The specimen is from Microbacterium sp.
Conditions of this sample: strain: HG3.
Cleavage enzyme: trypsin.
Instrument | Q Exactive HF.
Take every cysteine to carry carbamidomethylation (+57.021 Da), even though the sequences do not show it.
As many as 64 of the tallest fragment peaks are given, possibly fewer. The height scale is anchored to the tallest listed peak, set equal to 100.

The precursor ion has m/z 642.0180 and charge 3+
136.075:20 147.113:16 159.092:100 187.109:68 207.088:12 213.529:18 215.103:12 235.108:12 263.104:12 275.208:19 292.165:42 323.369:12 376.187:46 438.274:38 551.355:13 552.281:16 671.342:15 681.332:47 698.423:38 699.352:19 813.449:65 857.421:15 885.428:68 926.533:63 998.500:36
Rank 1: DVIHSFWIIDFLYKK (99%)
Modifications: none; Molecular formula: C96H138N20O22; Mass error: +1.4 ppm
Peaks accounted for: 159.092 Imm-W, 187.109 a(2), 885.428 b(7), 813.449 y(6), 926.533 y(7), 681.332 b(6)-18, 376.187 IDF internal, 292.165 YK internal, 438.274 y(3), 698.423 y(5), 998.500 b(8), 136.075 Imm-Y, 275.208 y(2), 699.352 b(6), 147.113 y(1), 552.281 b(5), 551.355 y(4), 235.108 SF internal, 263.104 DF internal, 215.103 b(2)